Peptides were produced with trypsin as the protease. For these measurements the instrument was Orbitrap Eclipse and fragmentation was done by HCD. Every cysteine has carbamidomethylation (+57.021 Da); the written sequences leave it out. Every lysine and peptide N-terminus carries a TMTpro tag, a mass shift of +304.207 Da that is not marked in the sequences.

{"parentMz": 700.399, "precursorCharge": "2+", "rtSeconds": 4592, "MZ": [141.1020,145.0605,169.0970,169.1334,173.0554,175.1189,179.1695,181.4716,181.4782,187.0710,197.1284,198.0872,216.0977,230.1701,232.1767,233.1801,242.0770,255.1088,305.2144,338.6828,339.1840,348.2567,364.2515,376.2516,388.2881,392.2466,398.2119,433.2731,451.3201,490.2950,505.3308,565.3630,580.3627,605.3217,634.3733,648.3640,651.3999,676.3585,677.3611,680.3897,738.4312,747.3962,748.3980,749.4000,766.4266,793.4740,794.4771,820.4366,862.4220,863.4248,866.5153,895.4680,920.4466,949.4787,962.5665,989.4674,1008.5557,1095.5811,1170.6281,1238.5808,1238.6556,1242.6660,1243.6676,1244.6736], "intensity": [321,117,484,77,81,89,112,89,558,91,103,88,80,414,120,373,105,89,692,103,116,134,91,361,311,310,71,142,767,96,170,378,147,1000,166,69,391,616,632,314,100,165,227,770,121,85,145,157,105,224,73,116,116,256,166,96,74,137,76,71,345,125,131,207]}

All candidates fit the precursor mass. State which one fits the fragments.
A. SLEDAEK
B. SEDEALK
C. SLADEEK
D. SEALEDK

Candidate A, SLEDAEK. The b and y ion matches total 12 for A, 4 for B, 8 for C and 4 for D.

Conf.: high, 99%
Fragment annotation: 451.3201: y(1) +K, 580.3627: y(2) +E, 651.3999: y(3) +A, 766.4266: y(4) +D, 895.4680: y(5) +E, 1008.5557: y(6) +L, 392.2466: b(1) +S, 505.3308: b(2) +L, 634.3733: b(3) +E, 749.4000: b(4) +D, 820.4366: b(5) +A, 949.4787: b(6) +E, 364.2515: a(1), 305.2144: tag ion
Likely interfering peptide: AGGDAADGSQPALDNK, charge 3, m/z 699.04; its peaks: 433.2731: b(2), 490.2950: b(3), 565.3630: y(2), 605.3217: b(4), 676.3585: b(5), 680.3897: y(3), 747.3962: b(6), 793.4740: y(4), 862.4220: b(7)